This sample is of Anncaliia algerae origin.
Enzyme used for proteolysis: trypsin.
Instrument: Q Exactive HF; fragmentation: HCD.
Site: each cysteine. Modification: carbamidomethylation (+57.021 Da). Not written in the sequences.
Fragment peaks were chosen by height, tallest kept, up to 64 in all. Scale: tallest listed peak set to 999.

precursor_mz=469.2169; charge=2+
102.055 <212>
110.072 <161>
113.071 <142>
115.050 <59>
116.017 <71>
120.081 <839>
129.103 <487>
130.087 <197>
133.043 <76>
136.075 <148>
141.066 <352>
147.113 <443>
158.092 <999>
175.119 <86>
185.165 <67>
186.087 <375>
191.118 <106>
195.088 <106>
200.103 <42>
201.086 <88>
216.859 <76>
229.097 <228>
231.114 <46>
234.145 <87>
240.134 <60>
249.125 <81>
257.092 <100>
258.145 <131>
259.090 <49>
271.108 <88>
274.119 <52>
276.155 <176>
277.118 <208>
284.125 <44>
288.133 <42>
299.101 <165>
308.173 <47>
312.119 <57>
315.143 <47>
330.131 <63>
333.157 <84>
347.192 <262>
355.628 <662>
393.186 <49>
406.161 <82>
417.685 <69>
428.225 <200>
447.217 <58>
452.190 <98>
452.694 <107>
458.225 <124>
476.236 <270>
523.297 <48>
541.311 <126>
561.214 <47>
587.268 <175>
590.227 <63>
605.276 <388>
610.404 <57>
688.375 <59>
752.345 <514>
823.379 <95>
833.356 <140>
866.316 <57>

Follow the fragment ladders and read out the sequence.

For the precursor at m/z 469.2169 in charge state 2+, the neutral mass is 936.419 Da.

In the y series, reading runs from the C-terminus and begins at water plus a proton (19.018):
y1 147.113: +128.095 = K
y2 276.155: +129.042 = E
y3 347.192: +71.037 = A
y4 476.236: +129.044 = E
y5 605.276: +129.040 = E
y6 752.345: +147.069 = F
y7 823.379: +71.034 = A
Beyond the last y ion, up to the whole peptide (MH+): 114.05 = N

b fragments, read from the N-terminus, starting with one proton (1.007):
b2 186.087: +185.080 = a gap (could be A + N, or G + Q, in either order)
b3 333.157: +147.070 = F

The assignment is NAFEEAEK, and calculation gives its mass as 936.419 Da.

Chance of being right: 99%
Explained peaks: 102.055 immonium E, 120.081 immonium F, 129.103 y1-H2O, 130.087 y1-NH3, 147.113 y1, 158.092 a2, 186.087 b2, 201.086 internal EA, 249.125 internal FE-CO, 258.145 y2-H2O, 276.155 y2, 277.118 internal FE, 312.119 internal EEA-H2O, 315.143 b3-H2O, 330.131 internal EEA, 333.157 b3, 347.192 y3, 406.161 internal FEE, 458.225 y4-H2O, 476.236 y4, 587.268 y5-H2O, 605.276 y5, 752.345 y6, 823.379 y7